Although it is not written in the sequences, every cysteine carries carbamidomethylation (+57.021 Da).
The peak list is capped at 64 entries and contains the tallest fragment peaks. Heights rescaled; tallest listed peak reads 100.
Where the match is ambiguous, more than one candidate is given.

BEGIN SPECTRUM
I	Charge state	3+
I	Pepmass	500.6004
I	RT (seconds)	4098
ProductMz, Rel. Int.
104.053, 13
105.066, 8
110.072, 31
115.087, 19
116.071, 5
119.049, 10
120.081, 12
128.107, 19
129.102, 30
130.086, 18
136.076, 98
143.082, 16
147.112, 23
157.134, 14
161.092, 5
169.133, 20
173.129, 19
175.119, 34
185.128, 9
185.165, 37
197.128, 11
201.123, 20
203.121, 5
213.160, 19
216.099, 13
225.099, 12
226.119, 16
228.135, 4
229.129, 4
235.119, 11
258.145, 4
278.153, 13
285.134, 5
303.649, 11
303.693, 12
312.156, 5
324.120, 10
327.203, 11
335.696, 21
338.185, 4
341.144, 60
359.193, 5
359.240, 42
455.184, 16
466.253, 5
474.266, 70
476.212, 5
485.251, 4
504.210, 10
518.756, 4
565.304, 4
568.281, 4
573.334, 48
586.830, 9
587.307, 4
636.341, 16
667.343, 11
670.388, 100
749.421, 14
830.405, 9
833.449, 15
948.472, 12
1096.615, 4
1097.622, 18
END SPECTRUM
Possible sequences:
1. VLNPQDYPVDLAR, confident
PTMs: none; Elemental formula: C67H106N18O21; Monoisotopic mass: 1498.7780 Da; Backbone bonds with an ion: 9 of 12; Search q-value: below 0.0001; Protein match: Nicotinate phosphoribosyltransferase (IGS65_005590, A0AAX1K0Z5); Protein positions: 450-462; Taxon: Streptococcus mutans; Order not fixed by the main ion series: V1-L2, P4-Q5, L11-A12
Marked peaks: y(6) = 670.388 | immonium Y = 136.076 | y(4) = 474.266 | internal-PQD = 341.144 | y(5) = 573.334 | y(3) = 359.240 | a(2) = 185.165 | y(1) = 175.119 | y(6)++ = 335.696 | internal-PV-CO = 169.133 | b(2) = 213.160 | internal-PQ = 226.119 | y(7) = 833.449 | internal-LA-CO = 157.134 | y(8) = 948.472 | b(6) = 667.343 | b(3) = 327.203 | internal-PV = 197.128 | internal-PQDY = 504.210 | b(7) = 830.405 | internal-LA = 185.128 | internal-PVD = 312.156 | y(2)-NH3 = 229.129 | internal-LN = 228.135
Looks chimeric with: VTSQISHFPHIIASSLMK (4+, m/z 499.77): y(1) = 147.112 | b(2) = 201.123 | y(2) = 278.153 | y(5) = 565.304 | y(6) = 636.341 | y(7) = 749.421 | y(10) = 1096.615

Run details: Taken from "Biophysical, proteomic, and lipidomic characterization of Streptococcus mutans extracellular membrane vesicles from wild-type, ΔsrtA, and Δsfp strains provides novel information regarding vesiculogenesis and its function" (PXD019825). The sample was taken from Streptococcus mutans serotype C. The sample: material: cytoplasmic membrane; medium: Terleckyj defined medium; genotype: wild type. The protease here was trypsin. These spectra were measured on Q Exactive HF.